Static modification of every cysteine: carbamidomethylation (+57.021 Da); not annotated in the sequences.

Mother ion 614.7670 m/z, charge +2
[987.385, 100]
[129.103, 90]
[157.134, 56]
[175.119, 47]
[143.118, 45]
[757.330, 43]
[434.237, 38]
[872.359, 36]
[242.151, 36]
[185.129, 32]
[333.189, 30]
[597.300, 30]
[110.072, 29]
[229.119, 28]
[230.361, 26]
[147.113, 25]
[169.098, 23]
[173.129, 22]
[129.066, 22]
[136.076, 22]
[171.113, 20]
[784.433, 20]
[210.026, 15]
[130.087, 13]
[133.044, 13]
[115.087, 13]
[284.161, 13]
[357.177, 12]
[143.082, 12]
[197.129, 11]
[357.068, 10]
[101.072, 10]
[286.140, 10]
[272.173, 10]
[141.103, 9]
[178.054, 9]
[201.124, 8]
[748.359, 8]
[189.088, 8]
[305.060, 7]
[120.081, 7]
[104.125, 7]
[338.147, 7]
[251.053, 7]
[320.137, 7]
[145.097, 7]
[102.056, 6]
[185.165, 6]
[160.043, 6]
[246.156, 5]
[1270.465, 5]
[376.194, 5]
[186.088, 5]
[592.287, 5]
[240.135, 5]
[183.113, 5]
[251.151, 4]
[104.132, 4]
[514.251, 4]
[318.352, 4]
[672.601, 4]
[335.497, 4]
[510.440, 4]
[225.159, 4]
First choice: AGIDDCYTSAR
Match confidence: 99%
Not ruled out: -
Monoisotopic mass: 1227.5190 Da
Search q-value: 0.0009
Observed mass: 1227.519 Da
Cleavage: one end was not made by the enzyme
Order not shown by the fragments: A1-G2
Fragment annotation: 175.119 = y1 | 246.156 = y2 | 333.189 = y3 | 434.237 = y4 | 597.300 = y5 | 757.330 = y6 | 872.359 = y7 | 987.385 = y8 | 129.066 = b2 | 242.151 = b3 | 357.177 = b4 | 101.072 = a2 | 286.140 = int(GID) | 133.044 = immonium C(cam) | 136.076 = immonium Y

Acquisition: The sample is from Mus musculus. The digest was prepared with trypsin. The instrument in this experiment was Q Exactive HF. These are deconvoluted peaks, so an ion of higher charge, the precursor included, can appear at its 1+ m/z.